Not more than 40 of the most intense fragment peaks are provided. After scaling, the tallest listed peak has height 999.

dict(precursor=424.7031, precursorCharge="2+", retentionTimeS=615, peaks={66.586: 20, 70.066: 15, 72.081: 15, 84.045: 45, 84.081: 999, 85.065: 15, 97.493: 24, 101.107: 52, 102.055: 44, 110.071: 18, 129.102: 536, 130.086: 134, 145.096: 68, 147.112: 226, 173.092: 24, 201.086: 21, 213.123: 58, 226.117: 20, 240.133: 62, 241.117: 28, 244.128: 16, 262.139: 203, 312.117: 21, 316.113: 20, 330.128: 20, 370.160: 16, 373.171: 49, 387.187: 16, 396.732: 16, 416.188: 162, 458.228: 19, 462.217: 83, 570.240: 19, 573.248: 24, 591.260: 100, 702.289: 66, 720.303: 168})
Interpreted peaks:
* 147.112 = y1
* 262.139 = y2
* 462.217 = y4
* 591.260 = y5
* 720.303 = y6
* 387.187 = b3
* 458.228 = b4
* 702.289 = b6
* 129.102 = y1-H2O
* 130.086 = y1-NH3
* 244.128 = y2-H2O
* 373.171 = y3-H2O
* 573.248 = y5-H2O
* 240.133 = b2-H2O
* 241.117 = b2-NH3
* 370.160 = b3-NH3
* 570.240 = b5-NH3
* 101.107 = a1
* 416.188 = prec-NH3²⁺
* 173.092 = int EA-CO
* 201.086 = int EA
* 312.117 = int EEA-H2O
* 316.113 = int AED
* 330.128 = int EEA
* 84.045 = imm. E-H2O
* 84.081 = imm. K-NH3
* 102.055 = imm. E
Best hit: KEEAEDK [high]
Molecular formula: C34H57N9O16 | Calculated mass: 847.3923 Da | Mass error: -0.8 ppm | Matched intensity: 92% | Bonds covered: 6 of 6 | Measured neutral mass: 847.392 Da | Stretches of unproven order: none

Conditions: The study's record names Macaca mulatta and Rattus norvegicus. Recorded for this sample: material: dorsolateral prefrontal cortex; time: 15.5 years of age; age group: young; extract: heat-stable fraction, total lysate (unenriched). Digestion: trypsin. Spectra were acquired on Q Exactive.